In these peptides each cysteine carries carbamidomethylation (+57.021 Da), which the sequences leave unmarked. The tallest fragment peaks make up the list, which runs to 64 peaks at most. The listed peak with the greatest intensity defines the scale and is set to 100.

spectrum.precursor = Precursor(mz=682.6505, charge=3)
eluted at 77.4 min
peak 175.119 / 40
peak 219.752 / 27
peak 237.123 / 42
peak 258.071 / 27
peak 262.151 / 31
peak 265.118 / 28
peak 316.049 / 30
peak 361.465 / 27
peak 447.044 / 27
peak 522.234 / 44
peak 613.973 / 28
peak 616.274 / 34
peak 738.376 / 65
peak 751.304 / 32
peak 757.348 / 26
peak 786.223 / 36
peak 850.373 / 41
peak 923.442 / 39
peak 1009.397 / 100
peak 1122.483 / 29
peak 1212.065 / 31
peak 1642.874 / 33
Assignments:
y1+	175.119
y2+	262.151
y4+	522.234
b7+	738.376
y6+	751.304
y10+	1009.397
y11+	1122.483
ID: SDTVVHVWIGGGSNDEMSR
Assignment confidence: 90%
Molecular formula: C85H132N26O31S | Calculated monoisotopic mass: 2044.9273 Da | Intensity explained: 42% | Backbone bonds with an ion: 7 of 18 | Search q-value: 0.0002 | Protein match: Beta-hexosaminidase (HEXB, A0A671W1G9) | Position in protein: 413-431 | Neutral mass: 2044.930 Da | Order not shown by the fragments: S1-V7, G10-S13, N14-D15, E16-M17

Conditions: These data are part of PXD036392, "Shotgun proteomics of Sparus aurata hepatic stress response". The material is from Sparus aurata. Sample details: material: liver; trial: overcrowding; time: 54 days. Proteins were cut into peptides with trypsin. The instrument was Q Exactive.